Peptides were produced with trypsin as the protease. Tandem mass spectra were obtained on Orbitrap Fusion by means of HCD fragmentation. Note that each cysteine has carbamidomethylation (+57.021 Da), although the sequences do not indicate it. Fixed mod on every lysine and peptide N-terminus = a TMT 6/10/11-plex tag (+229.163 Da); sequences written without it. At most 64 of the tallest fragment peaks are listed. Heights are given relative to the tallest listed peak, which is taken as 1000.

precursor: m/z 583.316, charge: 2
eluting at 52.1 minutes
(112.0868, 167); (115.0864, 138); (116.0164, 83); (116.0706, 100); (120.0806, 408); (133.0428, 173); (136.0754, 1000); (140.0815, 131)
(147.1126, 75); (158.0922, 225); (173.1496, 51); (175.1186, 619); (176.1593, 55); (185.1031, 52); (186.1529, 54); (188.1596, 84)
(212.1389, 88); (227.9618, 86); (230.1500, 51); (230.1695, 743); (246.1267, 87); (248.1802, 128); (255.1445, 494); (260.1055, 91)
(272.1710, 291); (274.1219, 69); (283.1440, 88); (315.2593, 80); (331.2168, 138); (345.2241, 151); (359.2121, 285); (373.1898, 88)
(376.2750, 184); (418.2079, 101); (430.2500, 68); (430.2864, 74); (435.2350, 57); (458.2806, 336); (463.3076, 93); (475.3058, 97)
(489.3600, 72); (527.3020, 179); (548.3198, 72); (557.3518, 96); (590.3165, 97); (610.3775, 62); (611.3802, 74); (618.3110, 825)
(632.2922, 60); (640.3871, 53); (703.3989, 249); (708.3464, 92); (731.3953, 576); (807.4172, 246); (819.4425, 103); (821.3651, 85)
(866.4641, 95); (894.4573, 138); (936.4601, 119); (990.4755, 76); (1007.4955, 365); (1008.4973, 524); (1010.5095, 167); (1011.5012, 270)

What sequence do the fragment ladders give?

Precursor m/z 583.316 at 2+ works out to 1164.617 Da neutral mass.

In the y series, reading runs from the C-terminus and begins at water plus a proton (19.018):
y1 175.1186: +156.1008 = R
y2 272.1710: +97.0524 = P
y3 435.2350: +163.0640 = Y
y4 548.3198: +113.0848 = L/I
y5 708.3464: +160.0266 = C(+57.02)
y6 807.4172: +99.0708 = V
The gap from the last y ion to the whole peptide (MH+) is 358.21, which corresponds to E with the terminal +229.16

b ions read from the N-terminal end; the starting point is a proton (1.007):
b1 359.2121: +358.2048 = E with the terminal +229.16
b2 458.2806: +99.0685 = V
b3 618.3110: +160.0304 = C(+57.02)
b4 731.3953: +113.0843 = L/I
b5 894.4573: +163.0620 = Y
Mass difference, last b ion to MH+ minus H2O: 253.16 = a mass that would fit P + R

Calculated mass 1164.616 Da; matched peptide EVCLYPR. The steps do not tell L from I, so the letters chosen there are not shown by the ladders.

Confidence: 0.99
Marked peaks:
y1 175.1186
y2 272.1710
y3 435.2350
y4 548.3198
y5 708.3464
y6 807.4172
b1 359.2121
b2 458.2806
b3 618.3110
b4 731.3953
b5 894.4573
y1-17 158.0922
y2-17 255.1445
y3-17 418.2079
a1 331.2168
a2 430.2864
a3 590.3165
a4 703.3989
a5 866.4641
internal-CL-28 246.1267
internal-VC 260.1055
internal-CL 274.1219
internal-VCL 373.1898
imm(R-17) 112.0868
imm(C(cam)) 133.0428
imm(Y) 136.0754
cleaved tag 230.1695